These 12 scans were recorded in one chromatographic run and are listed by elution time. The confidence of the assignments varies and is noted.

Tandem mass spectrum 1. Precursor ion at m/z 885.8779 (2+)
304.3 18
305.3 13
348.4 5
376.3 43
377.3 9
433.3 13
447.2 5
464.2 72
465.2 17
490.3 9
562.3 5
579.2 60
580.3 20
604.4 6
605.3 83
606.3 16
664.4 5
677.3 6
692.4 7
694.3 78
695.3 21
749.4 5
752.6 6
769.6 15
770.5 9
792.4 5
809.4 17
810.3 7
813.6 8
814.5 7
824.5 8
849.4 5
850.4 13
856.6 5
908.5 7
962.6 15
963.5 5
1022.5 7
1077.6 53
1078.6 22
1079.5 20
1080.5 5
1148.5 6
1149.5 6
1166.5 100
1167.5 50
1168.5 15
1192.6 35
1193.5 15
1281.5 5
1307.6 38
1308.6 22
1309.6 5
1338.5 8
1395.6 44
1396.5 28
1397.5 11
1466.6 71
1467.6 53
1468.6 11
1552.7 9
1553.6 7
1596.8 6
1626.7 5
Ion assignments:
304.3  y2
464.2  y3
579.2  y4
694.3  y5
809.4  y6
908.5  y7
1022.5  y8
1079.5  y9
1166.5  y10
1281.5  y11
1338.5  y12
1395.6  y13
376.3  b1
433.3  b2
490.3  b3
605.3  b4
692.4  b5
749.4  b6
962.6  b8
1077.6  b9
1192.6  b10
1307.6  b11
1596.8  b13
447.2  y3-NH3
562.3  y4-NH3
677.3  y5-NH3
792.4  y6-NH3
1148.5  y10-H2O
1149.5  y10-NH3
348.4  a1
664.4  a5
377.3  b1 isotope
465.2  y3 isotope
580.3  y4 isotope
606.3  b4 isotope
695.3  y5 isotope
810.3  y6 isotope
963.5  b8 isotope
1078.6  b9 isotope
1080.5  y9 isotope
1167.5  y10 isotope
1193.5  b10 isotope
1308.6  b11 isotope
1396.5  y13 isotope
Call: (itraq8)-AGGDSGNVDDDC(cam)ER (firm)
Matched intensity: 78%; Stretches of unproven order: none

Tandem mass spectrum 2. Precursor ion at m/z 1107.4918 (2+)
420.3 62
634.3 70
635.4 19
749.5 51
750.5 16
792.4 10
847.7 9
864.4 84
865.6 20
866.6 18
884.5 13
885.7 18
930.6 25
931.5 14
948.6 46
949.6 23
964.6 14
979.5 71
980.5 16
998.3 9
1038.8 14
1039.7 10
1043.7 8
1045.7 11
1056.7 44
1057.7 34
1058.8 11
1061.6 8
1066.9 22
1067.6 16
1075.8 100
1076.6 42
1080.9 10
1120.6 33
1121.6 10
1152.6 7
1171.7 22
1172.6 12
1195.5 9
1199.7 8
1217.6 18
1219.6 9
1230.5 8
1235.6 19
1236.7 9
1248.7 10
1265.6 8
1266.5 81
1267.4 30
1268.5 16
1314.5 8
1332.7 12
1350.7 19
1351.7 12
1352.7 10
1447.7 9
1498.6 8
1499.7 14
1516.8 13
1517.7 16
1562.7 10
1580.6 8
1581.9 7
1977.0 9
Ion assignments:
948.6  y7
1120.6  y9
1235.6  y10
1350.7  y11
1580.6  y13
420.3  b1
634.3  b3
749.5  b4
864.4  b5
979.5  b6
1266.5  b9
930.6  y7-H2O
1217.6  y10-H2O
1332.7  y11-H2O
1447.7  y12-H2O
1562.7  y13-H2O
635.4  b3 isotope
750.5  b4 isotope
865.6  b5 isotope
949.6  y7 isotope
980.5  b6 isotope
1121.6  y9 isotope
1236.7  y10 isotope
1267.4  b9 isotope
1351.7  y11 isotope
Call: (itraq8)-DVDDDDDGDERVLM(ox)ER (good)
Matched intensity: 55%; Stretches of unproven order: V2-D3, G8-D9, E10-R16

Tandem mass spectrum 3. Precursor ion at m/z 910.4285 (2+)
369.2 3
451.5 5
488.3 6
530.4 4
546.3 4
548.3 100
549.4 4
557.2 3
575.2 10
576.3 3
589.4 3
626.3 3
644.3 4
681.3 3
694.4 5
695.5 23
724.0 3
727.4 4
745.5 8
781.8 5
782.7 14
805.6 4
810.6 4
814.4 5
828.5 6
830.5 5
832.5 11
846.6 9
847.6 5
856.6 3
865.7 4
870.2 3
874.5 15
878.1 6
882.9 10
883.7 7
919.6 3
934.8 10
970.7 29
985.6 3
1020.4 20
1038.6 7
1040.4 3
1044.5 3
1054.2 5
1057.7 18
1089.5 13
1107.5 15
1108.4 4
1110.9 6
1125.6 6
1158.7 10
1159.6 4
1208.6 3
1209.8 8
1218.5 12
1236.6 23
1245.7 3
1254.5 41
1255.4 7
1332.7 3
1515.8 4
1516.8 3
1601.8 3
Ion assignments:
451.5  y1
548.3  y2
695.5  y3
782.7  y4
970.7  y6
1057.7  y7
1158.7  y8
1245.7  y9
1332.7  y10
488.3  b4
575.2  b5
1038.6  b10
1125.6  b11
530.4  y2-H2O
865.7  y5-H2O
557.2  b5-H2O
644.3  b6-H2O
745.5  b7-H2O
832.5  b8-H2O
1020.4  b10-H2O
1107.5  b11-H2O
1254.5  b12-H2O
549.4  y2 isotope
576.3  b5 isotope
1159.6  y8 isotope
Call: (ac)-SDQDSSTSSTSFPK(itraq8) (firm)
Matched intensity: 61%; Stretches of unproven order: S1-D4, S9-T10

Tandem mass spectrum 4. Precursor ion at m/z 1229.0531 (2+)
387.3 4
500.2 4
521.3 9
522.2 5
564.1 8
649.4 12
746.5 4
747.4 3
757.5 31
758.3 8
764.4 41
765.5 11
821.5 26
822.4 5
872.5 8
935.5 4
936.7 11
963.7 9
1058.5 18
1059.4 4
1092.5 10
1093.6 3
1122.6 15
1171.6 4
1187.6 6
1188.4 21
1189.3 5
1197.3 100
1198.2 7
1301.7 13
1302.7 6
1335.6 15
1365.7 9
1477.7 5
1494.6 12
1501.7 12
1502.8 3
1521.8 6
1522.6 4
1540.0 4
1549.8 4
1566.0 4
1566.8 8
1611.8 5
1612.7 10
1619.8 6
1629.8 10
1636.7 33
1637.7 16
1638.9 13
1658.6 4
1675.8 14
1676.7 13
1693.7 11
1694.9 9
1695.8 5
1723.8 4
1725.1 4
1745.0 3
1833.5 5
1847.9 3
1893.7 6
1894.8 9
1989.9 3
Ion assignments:
821.5  y7
1122.6  y10
1365.7  y12
1494.6  y13
1693.7  y15
521.3  b2
649.4  b3
764.4  b4
1092.5  b7
1335.6  b9
1521.8  b11
1636.7  b12
1723.8  b13
1893.7  b15
1477.7  y13-NH3
1675.8  y15-H2O
746.5  b4-H2O
1619.8  b12-NH3
1989.9  b16-NH3
935.5  a6
765.5  b4 isotope
822.4  y7 isotope
1093.6  b7 isotope
1522.6  b11 isotope
1637.7  b12 isotope
1676.7  y15-H2O isotope
Call: (itraq8)-SEQDQAENEGEDSAVLM(ox)ER (firm)
Matched intensity: 43%; Stretches of unproven order: S1-E2, Q5-A6, N8-E9, G10-E11, A14-V15, L16-R19

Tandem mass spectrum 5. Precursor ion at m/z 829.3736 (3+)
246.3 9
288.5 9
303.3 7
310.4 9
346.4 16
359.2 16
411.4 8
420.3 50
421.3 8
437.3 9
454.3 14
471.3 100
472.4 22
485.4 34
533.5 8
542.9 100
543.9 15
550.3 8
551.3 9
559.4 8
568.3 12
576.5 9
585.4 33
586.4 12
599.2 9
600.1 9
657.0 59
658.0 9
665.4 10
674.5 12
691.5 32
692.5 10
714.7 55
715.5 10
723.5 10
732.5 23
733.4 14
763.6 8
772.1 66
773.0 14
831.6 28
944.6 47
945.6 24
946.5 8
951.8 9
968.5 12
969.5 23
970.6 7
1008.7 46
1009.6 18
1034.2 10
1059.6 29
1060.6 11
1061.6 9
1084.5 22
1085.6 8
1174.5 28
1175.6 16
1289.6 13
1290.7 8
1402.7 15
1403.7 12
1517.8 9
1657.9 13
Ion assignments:
246.3  y2
471.3  y4
585.4  y5
732.5  y6
944.6  y8
1059.6  y9
1174.5  y10
1289.6  y11
1402.7  y12
1517.8  y13
1034.2  y17++
420.3  b1
576.5  b2
691.5  b3
346.4  b3++
969.5  b5
485.4  b5++
1084.5  b6
542.9  b6++
657.0  b8++
714.7  b9++
772.1  b10++
1657.9  b11
951.8  b13++
1008.7  b14++
454.3  y4-NH3
568.3  y5-NH3
559.4  b2-NH3
674.5  b3-NH3
421.3  b1 isotope
472.4  y4 isotope
586.4  y5 isotope
692.5  b3 isotope
945.6  y8 isotope
970.6  b5 isotope
1060.6  y9 isotope
1085.6  b6 isotope
1175.6  y10 isotope
1290.7  y11 isotope
1403.7  y12 isotope
Call: (itraq8)-DRDYDDIDDDDPFNPQAR (firm)
Matched intensity: 79%; Stretches of unproven order: Y4-D5, P15-Q16, A17-R18

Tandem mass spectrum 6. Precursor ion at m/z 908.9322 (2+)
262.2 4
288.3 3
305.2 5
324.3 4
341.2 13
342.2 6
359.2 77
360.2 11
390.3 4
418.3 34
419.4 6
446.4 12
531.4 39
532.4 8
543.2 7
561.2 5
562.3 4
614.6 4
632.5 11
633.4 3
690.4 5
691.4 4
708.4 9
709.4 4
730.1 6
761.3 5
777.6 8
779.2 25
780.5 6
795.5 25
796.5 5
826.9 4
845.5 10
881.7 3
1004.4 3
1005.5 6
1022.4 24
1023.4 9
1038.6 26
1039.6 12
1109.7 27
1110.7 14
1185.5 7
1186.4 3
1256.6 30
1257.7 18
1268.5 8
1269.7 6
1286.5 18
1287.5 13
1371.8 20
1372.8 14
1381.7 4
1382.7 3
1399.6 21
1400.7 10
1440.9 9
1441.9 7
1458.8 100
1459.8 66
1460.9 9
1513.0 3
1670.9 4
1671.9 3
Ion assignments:
262.2  y2
359.2  y3
446.4  y4
561.2  y5
708.4  y6
779.2  y7
1022.4  y9
1185.5  y10
1286.5  y11
1399.6  y12
418.3  b1
531.4  b2
632.5  b3
795.5  b4
1038.6  b6
1109.7  b7
1256.6  b8
1371.8  b9
1458.8  b10
1670.9  b12
341.2  y3-H2O
543.2  y5-H2O
690.4  y6-H2O
761.3  y7-H2O
1004.4  y9-H2O
1005.5  y9-NH3
1268.5  y11-H2O
1381.7  y12-H2O
614.6  b3-H2O
777.6  b4-H2O
1440.9  b10-H2O
390.3  a1
881.7  a5
360.2  y3 isotope
419.4  b1 isotope
532.4  b2 isotope
633.4  b3 isotope
709.4  y6 isotope
796.5  b4 isotope
1023.4  y9 isotope
1039.6  b6 isotope
1110.7  b7 isotope
1186.4  y10 isotope
1257.7  b8 isotope
1269.7  y11-H2O isotope
1287.5  y11 isotope
1372.8  b9 isotope
1382.7  y12-H2O isotope
1400.7  y12 isotope
1441.9  b10-H2O isotope
1459.8  b10 isotope
1671.9  b12 isotope
Call: (itraq8)-IITYNEAM(ox)DSPDQ (firm)
Matched intensity: 93%; Stretches of unproven order: N5-E6

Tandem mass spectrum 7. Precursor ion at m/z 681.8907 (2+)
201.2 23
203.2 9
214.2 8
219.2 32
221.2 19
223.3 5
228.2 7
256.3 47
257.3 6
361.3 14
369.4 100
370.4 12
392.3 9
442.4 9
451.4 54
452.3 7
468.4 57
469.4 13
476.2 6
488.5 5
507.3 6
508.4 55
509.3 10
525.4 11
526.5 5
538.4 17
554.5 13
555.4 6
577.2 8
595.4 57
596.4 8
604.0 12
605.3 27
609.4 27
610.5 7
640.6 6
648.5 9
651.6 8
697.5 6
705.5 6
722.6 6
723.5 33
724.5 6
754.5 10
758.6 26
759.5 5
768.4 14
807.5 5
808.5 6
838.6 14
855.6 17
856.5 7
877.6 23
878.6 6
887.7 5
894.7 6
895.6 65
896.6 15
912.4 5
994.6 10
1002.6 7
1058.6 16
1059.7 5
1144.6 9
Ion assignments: -
Call: no peptide assigned

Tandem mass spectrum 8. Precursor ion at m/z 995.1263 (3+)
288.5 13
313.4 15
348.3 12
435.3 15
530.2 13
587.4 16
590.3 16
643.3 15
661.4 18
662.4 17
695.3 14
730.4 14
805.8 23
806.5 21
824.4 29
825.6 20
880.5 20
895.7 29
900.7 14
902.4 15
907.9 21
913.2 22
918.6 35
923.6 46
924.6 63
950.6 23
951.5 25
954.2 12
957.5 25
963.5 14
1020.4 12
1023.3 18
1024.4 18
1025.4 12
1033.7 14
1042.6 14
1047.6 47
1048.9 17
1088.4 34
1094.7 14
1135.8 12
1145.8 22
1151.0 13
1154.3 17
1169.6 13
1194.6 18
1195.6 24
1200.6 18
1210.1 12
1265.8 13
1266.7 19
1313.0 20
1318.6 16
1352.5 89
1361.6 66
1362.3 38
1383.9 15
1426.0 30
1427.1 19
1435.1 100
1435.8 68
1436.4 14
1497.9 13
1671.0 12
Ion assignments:
695.3  y6
895.7  y13++
1033.7  y15++
918.6  b5
1047.6  b6
1194.6  b7
1265.8  b8
1023.3  b12++
1435.1  b19++
1266.7  y19-H2O++
900.7  b5-H2O
1352.5  b18-H2O++
Call: (itraq8)-EQQDLEFAK(itraq8)EM(ox)AEDDDDSFP (good)
Matched intensity: 27%; Stretches of unproven order: E1-L5, K9-A12, E13-D14, D15-F19

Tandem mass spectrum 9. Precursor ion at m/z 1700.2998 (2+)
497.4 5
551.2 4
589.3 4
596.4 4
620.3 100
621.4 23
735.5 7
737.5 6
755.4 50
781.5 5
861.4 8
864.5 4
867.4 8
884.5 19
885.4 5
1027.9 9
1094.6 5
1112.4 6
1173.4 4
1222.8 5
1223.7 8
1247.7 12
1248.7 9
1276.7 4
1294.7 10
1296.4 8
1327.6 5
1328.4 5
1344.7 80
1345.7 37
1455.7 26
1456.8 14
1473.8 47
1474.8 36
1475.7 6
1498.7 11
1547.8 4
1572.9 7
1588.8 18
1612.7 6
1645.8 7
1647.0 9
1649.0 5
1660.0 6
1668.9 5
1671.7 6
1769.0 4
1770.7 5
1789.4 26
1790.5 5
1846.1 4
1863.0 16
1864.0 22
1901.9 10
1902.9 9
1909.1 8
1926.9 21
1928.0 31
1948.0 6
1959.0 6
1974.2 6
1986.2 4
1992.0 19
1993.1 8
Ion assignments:
620.3  y6
735.5  y7
864.5  y8
1247.7  y11
1344.7  y12
1473.8  y13
1588.8  y14
1901.9  y17
755.4  b4
884.5  b5
1094.6  b7
1223.7  b8
1294.7  b9
1498.7  b11
1926.9  b15
1327.6  y12-NH3
1455.7  y13-H2O
1671.7  y15-H2O
737.5  b4-H2O
1276.7  b9-H2O
1909.1  b15-H2O
621.4  y6 isotope
885.4  b5 isotope
1248.7  y11 isotope
1345.7  y12 isotope
1456.8  y13-H2O isotope
1474.8  y13 isotope
1902.9  y17 isotope
Call: (itraq8)-TFSDEPLEAGM(ox)IVTDEPGYYEDGAFGIR (firm)
Matched intensity: 67%; Stretches of unproven order: T1-D4, P6-L7, G10-M11, I12-T14, G18-Y20, G23-R28

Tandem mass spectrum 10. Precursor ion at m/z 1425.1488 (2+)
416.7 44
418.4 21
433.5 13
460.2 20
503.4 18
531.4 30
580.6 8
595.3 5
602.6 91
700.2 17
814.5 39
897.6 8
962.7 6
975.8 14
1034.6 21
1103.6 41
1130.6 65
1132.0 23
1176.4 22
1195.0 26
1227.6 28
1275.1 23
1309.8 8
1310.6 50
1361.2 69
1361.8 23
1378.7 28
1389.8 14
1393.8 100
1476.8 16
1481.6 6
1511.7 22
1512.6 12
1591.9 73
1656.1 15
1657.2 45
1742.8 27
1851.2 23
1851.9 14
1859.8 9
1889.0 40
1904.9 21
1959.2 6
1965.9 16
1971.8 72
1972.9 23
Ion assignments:
595.3  y5
1309.8  y11
1511.7  y13
1889.0  y16
418.4  b1
531.4  b2
602.6  b3
814.5  b5
503.4  a2
1512.6  y13 isotope
Call: (itraq8)-LLAPDM(ox)FTESDDM(ox)FAAYFDSAR (good)
Matched intensity: 22%; Stretches of unproven order: P4-D5, F7-E9, S10-D11, D12-Y17, F18-R22

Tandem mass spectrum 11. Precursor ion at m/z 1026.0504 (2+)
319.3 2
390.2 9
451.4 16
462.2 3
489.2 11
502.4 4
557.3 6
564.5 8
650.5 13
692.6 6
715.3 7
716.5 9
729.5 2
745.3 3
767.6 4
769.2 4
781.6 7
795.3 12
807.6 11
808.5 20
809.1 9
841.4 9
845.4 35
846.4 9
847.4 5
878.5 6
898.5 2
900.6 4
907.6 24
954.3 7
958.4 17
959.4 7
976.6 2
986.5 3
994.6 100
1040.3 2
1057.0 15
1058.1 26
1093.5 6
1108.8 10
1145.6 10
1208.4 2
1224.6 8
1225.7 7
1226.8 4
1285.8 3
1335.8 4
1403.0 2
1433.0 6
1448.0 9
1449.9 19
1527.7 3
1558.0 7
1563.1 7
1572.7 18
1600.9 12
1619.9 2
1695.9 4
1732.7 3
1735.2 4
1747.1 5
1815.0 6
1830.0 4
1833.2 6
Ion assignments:
451.4  y1
564.5  y2
808.5  y4
907.6  y5
994.6  y6
1335.8  y9
1449.9  y10
319.3  b2
390.2  b3
489.2  b4
716.5  b6
845.4  b7
958.4  b8
1600.9  b14
976.6  y6-H2O
1433.0  y10-NH3
846.4  b7 isotope
959.4  b8 isotope
Call: (ac)-M(ox)EAVLNELVSVEDLK(itraq8) (firm)
Matched intensity: 51%; Stretches of unproven order: M1-E2, E12-D13

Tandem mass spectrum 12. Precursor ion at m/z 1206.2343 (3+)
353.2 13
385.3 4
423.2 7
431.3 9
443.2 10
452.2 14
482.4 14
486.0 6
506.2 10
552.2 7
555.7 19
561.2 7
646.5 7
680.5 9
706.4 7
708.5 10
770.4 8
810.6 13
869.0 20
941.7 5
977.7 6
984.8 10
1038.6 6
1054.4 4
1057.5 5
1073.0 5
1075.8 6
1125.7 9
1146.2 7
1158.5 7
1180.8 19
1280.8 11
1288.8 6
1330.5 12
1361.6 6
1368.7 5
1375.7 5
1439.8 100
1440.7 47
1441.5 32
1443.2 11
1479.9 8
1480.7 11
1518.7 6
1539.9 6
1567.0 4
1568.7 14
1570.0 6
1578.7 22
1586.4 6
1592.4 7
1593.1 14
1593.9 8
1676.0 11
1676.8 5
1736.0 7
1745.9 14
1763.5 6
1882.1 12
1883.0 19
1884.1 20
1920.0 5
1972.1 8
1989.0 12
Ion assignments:
708.5  y6
1439.8  y12
1736.0  y15
810.6  b4
1038.6  b6
555.7  b7++
1180.8  b8
1479.9  b11
1593.1  b12
1882.1  b15
941.7  b15++
431.3  y4-NH3
1920.0  y17-H2O
1440.7  y12 isotope
1593.9  b12 isotope
Call: (itraq8)-FTEQVEAAVEALSSDPAQPM(ox)DENEFIDASR (good)
Matched intensity: 38%; Stretches of unproven order: F1-Q4, V5-E6, V9-A11, S13-D15, P16-Q18, P19-E24, F25-R30

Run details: Species: Rattus rattus. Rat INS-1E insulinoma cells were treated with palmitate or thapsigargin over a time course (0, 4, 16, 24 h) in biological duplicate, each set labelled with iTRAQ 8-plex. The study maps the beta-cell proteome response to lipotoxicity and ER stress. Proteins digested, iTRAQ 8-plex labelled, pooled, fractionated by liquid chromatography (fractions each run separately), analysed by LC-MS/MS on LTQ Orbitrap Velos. Recorded for this sample: material: INS-1E insulinoma cells; strain: INS-1E. Cleaved with trypsin. Fragmentation: CID; instrument: LTQ Orbitrap Velos. Fragments were measured at unit resolution, so match them within 0.5 m/z.